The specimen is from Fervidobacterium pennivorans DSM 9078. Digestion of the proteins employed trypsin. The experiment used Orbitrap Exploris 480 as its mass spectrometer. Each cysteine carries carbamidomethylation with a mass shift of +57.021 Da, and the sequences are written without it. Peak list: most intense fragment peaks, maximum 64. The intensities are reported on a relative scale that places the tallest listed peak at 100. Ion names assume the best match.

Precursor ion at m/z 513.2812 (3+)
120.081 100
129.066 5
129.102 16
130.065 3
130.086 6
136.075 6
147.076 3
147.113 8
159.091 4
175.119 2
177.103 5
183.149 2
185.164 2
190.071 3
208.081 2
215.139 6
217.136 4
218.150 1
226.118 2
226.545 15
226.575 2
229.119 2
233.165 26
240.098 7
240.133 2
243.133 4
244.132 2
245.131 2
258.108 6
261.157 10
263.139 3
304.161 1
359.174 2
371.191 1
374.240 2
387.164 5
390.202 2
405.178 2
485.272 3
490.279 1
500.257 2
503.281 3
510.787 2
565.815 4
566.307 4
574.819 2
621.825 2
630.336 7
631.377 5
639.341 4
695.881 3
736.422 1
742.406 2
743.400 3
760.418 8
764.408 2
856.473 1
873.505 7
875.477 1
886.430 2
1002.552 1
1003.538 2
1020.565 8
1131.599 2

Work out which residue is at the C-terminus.
Lysine [K].

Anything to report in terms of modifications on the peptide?
Nope.

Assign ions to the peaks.
- 147.113: y1 +K
- 374.240: y3 +LN
- 503.281: y4 +E
- 631.377: y5 +K
- 760.418: y6 +E
- 873.505: y7 +L
- 1020.565: y8 +F
- 510.787: y8(2+)
- 574.819: y9(2+) +Q
- 695.881: y11(2+) +LE
- 261.157: b2 +FL
- 390.202: b3 +E
- 639.341: b10(2+)
- 129.102: y1-H2O
- 130.086: y1-NH3
- 244.132: y2-NH3
- 485.272: y4-H2O
- 742.406: y6-H2O
- 856.473: y7-NH3
- 1002.552: y8-H2O
- 1003.538: y8-NH3
- 1131.599: y9-NH3
- 565.815: y9-H2O(2+)
- 566.307: y9-NH3(2+)
- 630.336: b10-H2O(2+)
- 233.165: a2
- 215.139: internal-LE-CO
- 240.098: internal-EQ-H2O
- 243.133: internal-LE
- 258.108: internal-EQ
- 371.191: internal-LEQ
- 387.164: internal-EQF-H2O
- 405.178: internal-EQF
- 120.081: immonium F

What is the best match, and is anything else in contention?
FLEQFLEKELNK (high, 99%)

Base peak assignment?
Assignment for m/z 120.081: immonium F, i.e. the immonium ion of phenylalanine.